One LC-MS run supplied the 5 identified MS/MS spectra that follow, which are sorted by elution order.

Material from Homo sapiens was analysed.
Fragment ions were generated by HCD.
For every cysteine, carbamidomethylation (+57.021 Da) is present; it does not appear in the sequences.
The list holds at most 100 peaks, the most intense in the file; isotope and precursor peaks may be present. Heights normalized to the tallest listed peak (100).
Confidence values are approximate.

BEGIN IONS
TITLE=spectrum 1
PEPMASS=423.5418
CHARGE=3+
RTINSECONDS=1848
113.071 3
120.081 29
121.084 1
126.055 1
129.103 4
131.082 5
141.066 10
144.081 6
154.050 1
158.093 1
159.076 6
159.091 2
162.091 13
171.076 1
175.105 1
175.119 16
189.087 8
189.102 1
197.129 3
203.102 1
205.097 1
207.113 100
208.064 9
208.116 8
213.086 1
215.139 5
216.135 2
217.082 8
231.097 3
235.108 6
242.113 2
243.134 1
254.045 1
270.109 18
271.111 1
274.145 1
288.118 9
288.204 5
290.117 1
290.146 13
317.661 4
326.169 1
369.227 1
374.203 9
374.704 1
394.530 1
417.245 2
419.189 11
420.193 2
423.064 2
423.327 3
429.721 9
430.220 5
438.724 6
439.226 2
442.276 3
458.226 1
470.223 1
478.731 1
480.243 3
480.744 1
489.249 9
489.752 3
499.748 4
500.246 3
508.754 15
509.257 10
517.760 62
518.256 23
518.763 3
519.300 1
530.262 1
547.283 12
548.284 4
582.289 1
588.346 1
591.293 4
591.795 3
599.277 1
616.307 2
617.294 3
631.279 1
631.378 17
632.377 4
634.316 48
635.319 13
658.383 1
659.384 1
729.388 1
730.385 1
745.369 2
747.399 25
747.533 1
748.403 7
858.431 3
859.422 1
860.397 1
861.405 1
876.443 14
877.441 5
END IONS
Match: SFGTELSKEDR (0.99)
PTMs: none | Theoretical neutral mass: 1267.6044 Da | Backbone bonds with an ion: 10 of 10 | Measured neutral mass: 1267.604 Da | Order not shown by the fragments: none
Peak assignments: 120.081 -> imm. F; 121.084 -> imm. F+i; 131.082 -> internal-GT-CO; 141.066 -> internal-GT-H2O; 158.093 -> y(1)-NH3; 159.076 -> internal-GT; 175.119 -> y(1); 203.102 -> internal-TE-CO; 205.097 -> internal-FG; 207.113 -> a(2); 208.116 -> a(2)+i; 213.086 -> internal-TE-H2O; 215.139 -> internal-EL-CO; 216.135 -> internal-SK; 231.097 -> internal-TE; 235.108 -> b(2); 243.134 -> internal-EL; 270.109 -> internal-GTE-H2O; 271.111 -> internal-GTE-H2O+i; 274.145 -> y(4)^2; 288.118 -> internal-GTE; 290.146 -> y(2); 317.661 -> y(5)^2; 374.203 -> y(6)^2; 374.704 -> y(6)^2+i; 394.530 -> y(10)^3; 419.189 -> y(3); 420.193 -> y(3)+i; 429.721 -> y(7)-H2O^2; 430.220 -> y(7)-H2O^2+i; 438.724 -> y(7)^2; 439.226 -> y(7)^2+i; 480.243 -> y(8)-H2O^2; 480.744 -> y(8)-H2O^2+i; 489.249 -> y(8)^2; 489.752 -> y(8)^2+i; 508.754 -> y(9)-H2O^2; 509.257 -> y(9)-H2O^2+i; 517.760 -> y(9)^2; 530.262 -> y(4)-NH3; 547.283 -> y(4); 548.284 -> y(4)+i; 582.289 -> y(10)-H2O^2; 591.293 -> y(10)^2; 591.795 -> y(10)^2+i; 616.307 -> y(5)-H2O; 617.294 -> b(6)-H2O; 634.316 -> y(5); 635.319 -> y(5)+i; 729.388 -> y(6)-H2O; 730.385 -> y(6)-H2O+i; 747.399 -> y(6); 748.403 -> y(6)+i; 858.431 -> y(7)-H2O; 859.422 -> y(7)-NH3; 876.443 -> y(7); 877.441 -> y(7)+i

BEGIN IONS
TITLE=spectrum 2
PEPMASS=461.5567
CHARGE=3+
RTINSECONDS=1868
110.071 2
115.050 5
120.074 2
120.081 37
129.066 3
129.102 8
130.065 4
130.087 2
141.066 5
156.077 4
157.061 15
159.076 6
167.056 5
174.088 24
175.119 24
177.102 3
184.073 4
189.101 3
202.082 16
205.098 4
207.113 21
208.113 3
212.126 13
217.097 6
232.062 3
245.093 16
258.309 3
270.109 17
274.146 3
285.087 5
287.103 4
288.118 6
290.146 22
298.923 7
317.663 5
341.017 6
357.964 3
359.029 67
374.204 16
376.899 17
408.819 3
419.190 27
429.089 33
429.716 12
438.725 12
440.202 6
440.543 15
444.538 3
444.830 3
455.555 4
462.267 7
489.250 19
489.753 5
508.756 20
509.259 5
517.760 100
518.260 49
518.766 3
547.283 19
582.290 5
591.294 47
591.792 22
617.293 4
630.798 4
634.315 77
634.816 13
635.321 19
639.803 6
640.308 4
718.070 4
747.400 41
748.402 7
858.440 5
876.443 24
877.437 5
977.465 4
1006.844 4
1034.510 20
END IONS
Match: NSFGTELSKEDR (0.99)
PTMs: none | Theoretical neutral mass: 1381.6474 Da | Backbone bonds with an ion: 10 of 11 | Measured neutral mass: 1381.648 Da | Order not shown by the fragments: N1-S2
Peak assignments: 120.081 -> imm. F; 141.066 -> internal-GT-H2O; 159.076 -> internal-GT; 174.088 -> a(2); 175.119 -> y(1); 177.102 -> internal-FG-CO; 184.073 -> b(2)-H2O; 202.082 -> b(2); 205.098 -> internal-FG; 270.109 -> internal-GTE-H2O; 274.146 -> y(4)^2; 288.118 -> internal-GTE; 290.146 -> y(2); 317.663 -> y(5)^2; 374.204 -> y(6)^2; 419.190 -> y(3); 429.716 -> y(7)-H2O^2; 438.725 -> y(7)^2; 455.555 -> p-H2O^3; 489.250 -> y(8)^2; 489.753 -> y(8)^2+i; 508.756 -> y(9)-H2O^2; 509.259 -> y(9)-H2O^2+i; 517.760 -> y(9)^2; 518.260 -> y(9)^2+i; 518.766 -> y(9)^2+2i; 547.283 -> y(4); 582.290 -> y(10)-H2O^2; 591.294 -> y(10)^2; 591.792 -> y(10)^2+i; 617.293 -> y(5)-NH3; 634.315 -> y(5); 635.321 -> y(5)+i; 747.400 -> y(6); 748.402 -> y(6)+i; 858.440 -> y(7)-H2O; 876.443 -> y(7); 1034.510 -> y(9)

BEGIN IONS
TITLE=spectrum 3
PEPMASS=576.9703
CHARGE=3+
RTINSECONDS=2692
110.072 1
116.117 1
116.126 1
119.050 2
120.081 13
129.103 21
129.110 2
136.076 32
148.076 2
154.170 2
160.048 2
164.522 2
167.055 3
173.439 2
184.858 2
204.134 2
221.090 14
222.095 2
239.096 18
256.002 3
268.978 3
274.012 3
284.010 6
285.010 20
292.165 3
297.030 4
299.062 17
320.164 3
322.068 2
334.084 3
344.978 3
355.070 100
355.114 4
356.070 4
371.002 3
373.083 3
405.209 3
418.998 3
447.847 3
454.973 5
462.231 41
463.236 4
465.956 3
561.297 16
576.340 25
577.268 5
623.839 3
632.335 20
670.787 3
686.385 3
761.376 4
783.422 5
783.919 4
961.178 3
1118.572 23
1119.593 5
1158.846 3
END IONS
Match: YGVYKPLFEAVGGSGGK (0.99)
PTMs: none | Theoretical neutral mass: 1727.8883 Da | Backbone bonds with an ion: 11 of 16 | Species: Homo sapiens | Measured neutral mass: 1727.889 Da | Order not shown by the fragments: P6-F8, G13-G15, G16-K17
Peak assignments: 120.081 -> imm. F; 129.103 -> y(1)-H2O; 136.076 -> imm. Y; 204.134 -> y(2); 221.090 -> b(2); 222.095 -> b(2)+i; 292.165 -> a(3); 320.164 -> b(3); 405.209 -> y(5); 462.231 -> y(6); 463.236 -> y(6)+i; 561.297 -> y(7); 623.839 -> y(13)^2; 632.335 -> y(8); 761.376 -> y(9); 783.422 -> y(16)^2; 783.919 -> y(16)^2+i; 1118.572 -> y(12)

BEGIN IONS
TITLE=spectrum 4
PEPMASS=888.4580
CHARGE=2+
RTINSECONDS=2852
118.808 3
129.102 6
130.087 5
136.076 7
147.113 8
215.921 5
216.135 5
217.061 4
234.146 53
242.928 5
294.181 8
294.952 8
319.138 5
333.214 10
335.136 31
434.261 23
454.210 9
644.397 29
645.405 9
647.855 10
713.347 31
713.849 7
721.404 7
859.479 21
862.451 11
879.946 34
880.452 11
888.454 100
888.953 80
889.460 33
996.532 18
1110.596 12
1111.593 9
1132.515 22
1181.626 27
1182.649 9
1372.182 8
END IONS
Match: YGNFLANHTNPLTVSK (0.99)
PTMs: none | Theoretical neutral mass: 1774.9002 Da | Backbone bonds with an ion: 11 of 15 | Species: Homo sapiens | Measured neutral mass: 1774.901 Da | Order not shown by the fragments: Y1-N3, T9-N10, P11-L12
Peak assignments: 129.102 -> y(1)-H2O; 130.087 -> y(1)-NH3; 136.076 -> imm. Y; 147.113 -> y(1); 216.135 -> y(2)-H2O; 234.146 -> y(2); 319.138 -> internal-GNF; 333.214 -> y(3); 335.136 -> b(3); 434.261 -> y(4); 644.397 -> y(6); 645.405 -> y(6)+i; 647.855 -> y(12)^2; 713.347 -> b(13)-H2O^2; 713.849 -> b(13)-H2O^2+i; 721.404 -> y(13)^2; 859.479 -> y(8); 879.946 -> p-NH3^2; 880.452 -> p-NH3^2+i; 888.454 -> p^2; 888.953 -> p^2+i; 889.460 -> p^2+2i; 996.532 -> y(9); 1110.596 -> y(10); 1111.593 -> y(10)+i; 1132.515 -> b(10); 1181.626 -> y(11)

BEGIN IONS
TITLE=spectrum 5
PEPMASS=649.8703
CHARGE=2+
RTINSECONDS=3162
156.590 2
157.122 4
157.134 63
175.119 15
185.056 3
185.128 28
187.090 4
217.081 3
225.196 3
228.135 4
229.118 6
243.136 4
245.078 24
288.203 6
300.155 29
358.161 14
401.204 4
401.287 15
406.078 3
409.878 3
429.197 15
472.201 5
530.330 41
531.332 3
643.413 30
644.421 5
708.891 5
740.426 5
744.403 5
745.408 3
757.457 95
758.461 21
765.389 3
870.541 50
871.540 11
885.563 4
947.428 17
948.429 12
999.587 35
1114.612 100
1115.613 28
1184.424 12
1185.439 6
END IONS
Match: ALDELNIELLR (0.99)
PTMs: none | Theoretical neutral mass: 1297.7242 Da | Backbone bonds with an ion: 9 of 10 | Species: Homo sapiens | Measured neutral mass: 1297.726 Da | Order not shown by the fragments: A1-L2
Peak assignments: 157.134 -> a(2); 175.119 -> y(1); 185.128 -> b(2); 217.081 -> internal-DE-CO; 228.135 -> internal-LN; 229.118 -> internal-LD; 243.136 -> internal-EL; 245.078 -> internal-DE; 288.203 -> y(2); 300.155 -> b(3); 358.161 -> internal-LDE; 401.204 -> a(4); 401.287 -> y(3); 429.197 -> b(4); 472.201 -> internal-DELN; 530.330 -> y(4); 531.332 -> y(4)+i; 643.413 -> y(5); 644.421 -> y(5)+i; 740.426 -> y(6)-NH3; 757.457 -> y(6); 758.461 -> y(6)+i; 870.541 -> y(7); 871.540 -> y(7)+i; 999.587 -> y(8); 1114.612 -> y(9); 1115.613 -> y(9)+i